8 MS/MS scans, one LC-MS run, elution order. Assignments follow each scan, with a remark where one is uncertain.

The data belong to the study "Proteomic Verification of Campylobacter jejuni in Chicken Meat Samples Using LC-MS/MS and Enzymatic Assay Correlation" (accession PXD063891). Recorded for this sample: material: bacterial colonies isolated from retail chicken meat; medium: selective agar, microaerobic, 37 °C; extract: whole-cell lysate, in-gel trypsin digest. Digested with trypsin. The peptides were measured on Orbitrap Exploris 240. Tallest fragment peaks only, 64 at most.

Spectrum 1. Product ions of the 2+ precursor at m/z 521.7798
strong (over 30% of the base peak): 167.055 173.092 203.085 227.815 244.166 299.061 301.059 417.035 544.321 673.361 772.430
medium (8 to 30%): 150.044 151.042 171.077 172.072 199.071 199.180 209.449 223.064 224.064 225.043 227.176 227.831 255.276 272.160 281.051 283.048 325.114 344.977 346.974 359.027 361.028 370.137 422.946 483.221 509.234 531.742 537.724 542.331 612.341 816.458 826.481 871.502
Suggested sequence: ESGNLANLPK (moderate)
Peak identities: b2-H2O 199.071 | y2 244.166 | b4-H2O 370.137 | b5-H2O 483.221 | y5 542.331 | y8 826.481

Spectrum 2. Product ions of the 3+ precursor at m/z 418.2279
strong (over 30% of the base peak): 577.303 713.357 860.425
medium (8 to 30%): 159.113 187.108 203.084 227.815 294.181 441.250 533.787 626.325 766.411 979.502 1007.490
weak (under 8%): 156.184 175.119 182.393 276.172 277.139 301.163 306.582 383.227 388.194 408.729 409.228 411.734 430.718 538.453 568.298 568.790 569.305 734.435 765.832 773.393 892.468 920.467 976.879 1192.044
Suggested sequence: VSGSRPLDFFK (strong)
Mods: none; Explained intensity: 40%
Peak identities: a2 159.113 | b2 187.108 | y2-H2O 276.172 | y2 294.181 | int GSR 301.163 | int SGSR 388.194 | y3 441.250 | y9++ 533.787 | y10-H2O++ 568.298 | y10-NH3++ 568.790 | y10++ 577.303 | y6 766.411

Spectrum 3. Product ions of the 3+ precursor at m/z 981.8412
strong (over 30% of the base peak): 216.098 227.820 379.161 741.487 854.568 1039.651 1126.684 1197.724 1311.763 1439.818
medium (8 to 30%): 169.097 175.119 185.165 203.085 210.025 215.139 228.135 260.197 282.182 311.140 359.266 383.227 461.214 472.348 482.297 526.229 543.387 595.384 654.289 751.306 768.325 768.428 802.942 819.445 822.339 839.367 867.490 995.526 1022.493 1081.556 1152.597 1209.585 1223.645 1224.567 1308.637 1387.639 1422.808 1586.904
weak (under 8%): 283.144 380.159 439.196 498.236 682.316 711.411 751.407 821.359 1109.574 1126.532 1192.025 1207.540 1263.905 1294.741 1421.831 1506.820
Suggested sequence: VVTISTAPNPSEQDPALAATTQGLTGFTR (weak)
Peak identities: y1 175.119 | b3-H2O 282.182 | b5-H2O 482.297 | y7 751.407 | y20-NH3++ 1022.493 | y10 1081.556 | y11 1152.597 | y12 1223.645

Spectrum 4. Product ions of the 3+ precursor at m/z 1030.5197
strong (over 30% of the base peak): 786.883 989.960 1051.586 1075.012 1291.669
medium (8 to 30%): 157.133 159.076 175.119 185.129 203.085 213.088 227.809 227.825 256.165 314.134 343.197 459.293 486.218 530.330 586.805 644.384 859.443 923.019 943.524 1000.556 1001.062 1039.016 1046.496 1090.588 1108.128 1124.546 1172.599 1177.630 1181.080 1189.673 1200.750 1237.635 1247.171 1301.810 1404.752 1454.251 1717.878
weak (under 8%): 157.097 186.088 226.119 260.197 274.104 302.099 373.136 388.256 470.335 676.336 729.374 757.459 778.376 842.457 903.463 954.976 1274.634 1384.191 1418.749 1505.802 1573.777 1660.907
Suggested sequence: no reliable match

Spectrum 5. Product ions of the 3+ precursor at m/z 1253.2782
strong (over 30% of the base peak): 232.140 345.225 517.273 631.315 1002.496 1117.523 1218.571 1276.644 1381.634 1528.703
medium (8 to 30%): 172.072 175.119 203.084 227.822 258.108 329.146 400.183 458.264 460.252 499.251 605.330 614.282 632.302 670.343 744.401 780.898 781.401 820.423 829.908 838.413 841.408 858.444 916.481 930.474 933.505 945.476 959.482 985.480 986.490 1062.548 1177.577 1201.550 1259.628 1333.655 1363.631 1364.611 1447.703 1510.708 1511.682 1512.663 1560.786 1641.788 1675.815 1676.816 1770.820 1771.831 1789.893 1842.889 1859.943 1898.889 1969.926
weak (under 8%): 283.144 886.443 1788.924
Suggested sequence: EAQFETKKALDEWVNEFIRPEIADAHEQEER (very weak)
Peak identities: y1 175.119 | b3 329.146 | b9++ 517.273 | b11++ 631.315 | b14-NH3++ 829.908 | b14++ 838.413 | b15-H2O++ 886.443 | b8-NH3 945.476 | y27++ 1641.788 | b14 1675.815 | b14 iso1 1676.816 | y29-NH3++ 1770.820 | b15-H2O 1771.831 | b15 1789.893

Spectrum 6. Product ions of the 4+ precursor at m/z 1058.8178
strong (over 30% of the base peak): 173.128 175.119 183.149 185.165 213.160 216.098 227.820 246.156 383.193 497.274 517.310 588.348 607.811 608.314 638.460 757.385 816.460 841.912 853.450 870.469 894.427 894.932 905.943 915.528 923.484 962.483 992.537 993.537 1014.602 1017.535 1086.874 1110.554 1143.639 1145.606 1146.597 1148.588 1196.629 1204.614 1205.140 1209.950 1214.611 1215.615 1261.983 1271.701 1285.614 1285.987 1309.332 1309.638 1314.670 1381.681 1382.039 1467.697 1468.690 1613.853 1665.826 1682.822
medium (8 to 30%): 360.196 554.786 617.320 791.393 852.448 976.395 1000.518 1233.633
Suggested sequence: no peptide assigned

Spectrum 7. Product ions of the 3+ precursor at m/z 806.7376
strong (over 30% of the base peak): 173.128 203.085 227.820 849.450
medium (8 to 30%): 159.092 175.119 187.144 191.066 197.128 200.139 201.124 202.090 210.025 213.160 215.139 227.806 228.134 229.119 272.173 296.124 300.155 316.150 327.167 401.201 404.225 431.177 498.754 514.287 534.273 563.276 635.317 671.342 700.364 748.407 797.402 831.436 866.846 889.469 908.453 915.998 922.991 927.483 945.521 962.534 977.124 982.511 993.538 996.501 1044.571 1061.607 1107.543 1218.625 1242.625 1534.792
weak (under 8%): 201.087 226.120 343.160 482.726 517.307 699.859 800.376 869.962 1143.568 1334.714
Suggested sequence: unassigned

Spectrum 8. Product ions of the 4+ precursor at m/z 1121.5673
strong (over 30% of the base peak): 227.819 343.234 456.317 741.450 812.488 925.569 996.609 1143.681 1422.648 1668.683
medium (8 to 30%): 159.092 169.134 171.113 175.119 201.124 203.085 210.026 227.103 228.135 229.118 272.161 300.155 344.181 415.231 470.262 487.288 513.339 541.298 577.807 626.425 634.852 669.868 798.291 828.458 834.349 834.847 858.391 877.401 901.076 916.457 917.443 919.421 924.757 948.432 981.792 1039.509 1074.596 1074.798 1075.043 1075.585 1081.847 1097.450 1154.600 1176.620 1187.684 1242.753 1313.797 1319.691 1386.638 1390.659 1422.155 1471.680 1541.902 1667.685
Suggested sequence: unassigned